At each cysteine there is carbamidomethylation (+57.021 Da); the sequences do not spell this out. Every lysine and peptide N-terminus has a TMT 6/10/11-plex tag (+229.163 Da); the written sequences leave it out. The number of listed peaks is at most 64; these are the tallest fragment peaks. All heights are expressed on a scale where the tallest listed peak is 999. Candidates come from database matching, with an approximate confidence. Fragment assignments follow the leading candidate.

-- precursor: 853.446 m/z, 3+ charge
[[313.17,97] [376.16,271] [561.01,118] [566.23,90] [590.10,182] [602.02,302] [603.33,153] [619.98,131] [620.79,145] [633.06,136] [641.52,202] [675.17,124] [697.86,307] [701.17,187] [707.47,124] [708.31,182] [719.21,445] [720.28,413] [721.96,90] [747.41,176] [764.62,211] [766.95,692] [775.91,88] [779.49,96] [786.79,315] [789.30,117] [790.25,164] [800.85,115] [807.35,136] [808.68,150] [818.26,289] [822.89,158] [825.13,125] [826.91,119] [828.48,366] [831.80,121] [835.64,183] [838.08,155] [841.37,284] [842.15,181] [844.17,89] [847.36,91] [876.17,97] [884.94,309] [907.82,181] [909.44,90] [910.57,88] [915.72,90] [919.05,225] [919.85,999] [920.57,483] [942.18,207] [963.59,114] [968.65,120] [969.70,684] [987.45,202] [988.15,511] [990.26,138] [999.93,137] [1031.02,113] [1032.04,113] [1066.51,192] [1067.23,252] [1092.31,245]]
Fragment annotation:
* 376.16 = y1
* 790.25 = y5
* 641.52 = y9²⁺
* 697.86 = y10²⁺
* 789.30 = b5
* 920.57 = b6
* 764.62 = b11²⁺
* 828.48 = b12²⁺
* 884.94 = b13²⁺
* 1092.31 = b17²⁺
* 999.93 = b15²⁺ or y15²⁺
Putative peptide: AMEVEMEDLHLQIDDIAK, 0.99
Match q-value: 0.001; Protein match: Unconventional myosin-XVIIIa (Myo18a, Q9JMH9); Protein positions: 1704-1721; Stretches of unproven order: A1-E5, E7-D8, H10-L11, D14-A17

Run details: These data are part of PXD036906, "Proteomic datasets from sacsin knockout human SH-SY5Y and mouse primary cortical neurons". The specimen is from Mus musculus. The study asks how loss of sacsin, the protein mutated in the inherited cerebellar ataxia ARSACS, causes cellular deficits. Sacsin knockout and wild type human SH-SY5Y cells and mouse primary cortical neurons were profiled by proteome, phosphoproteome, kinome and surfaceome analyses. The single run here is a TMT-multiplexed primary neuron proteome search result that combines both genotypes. Protein digestion was performed with trypsin. The experiment used CID for fragmentation. Fragment masses are of low resolution, good to about 0.5 m/z.